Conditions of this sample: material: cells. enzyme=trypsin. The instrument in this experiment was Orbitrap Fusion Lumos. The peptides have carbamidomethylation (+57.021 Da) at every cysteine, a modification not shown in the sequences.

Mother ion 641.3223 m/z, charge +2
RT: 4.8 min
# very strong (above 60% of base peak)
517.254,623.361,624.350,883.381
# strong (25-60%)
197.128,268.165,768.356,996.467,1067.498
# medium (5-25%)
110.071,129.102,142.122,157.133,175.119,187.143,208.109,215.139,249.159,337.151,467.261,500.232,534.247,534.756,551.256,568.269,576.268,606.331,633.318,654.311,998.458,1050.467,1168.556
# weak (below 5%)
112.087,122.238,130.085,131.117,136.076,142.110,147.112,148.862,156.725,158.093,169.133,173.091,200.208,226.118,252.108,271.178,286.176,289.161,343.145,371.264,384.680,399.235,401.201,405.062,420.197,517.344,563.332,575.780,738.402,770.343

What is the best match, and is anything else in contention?
LTAIDNHPMNR, near certain, 99%

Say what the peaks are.
mz,ion
517.254,y4
883.381,y7
268.165,b3-H2O
996.467,y8
1067.498,y9
768.356,y6
197.128,b2-H2O
175.119,y1
1168.556,y10
654.311,y5
187.143,a2
215.139,b2
110.071,imm(H)
1050.467,y9-NH3
500.232,y4-NH3
576.268,y10-NH3 2+
173.091,int. TA
289.161,y2
286.176,b3
252.108,int. NH
575.780,y10-H2O 2+
401.201,int. TAID
343.145,int. PMN
420.197,y3
158.093,y1-NH3
384.680,y6 2+
112.087,imm(R-NH3)

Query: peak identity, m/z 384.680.
That peak, m/z 384.680, is y6 2+: the last 6 residues (NHPMNR), charge 2+.

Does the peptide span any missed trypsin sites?
None.

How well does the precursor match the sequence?
m/z calculated: 641.3221. Resulting error: +0.4 ppm.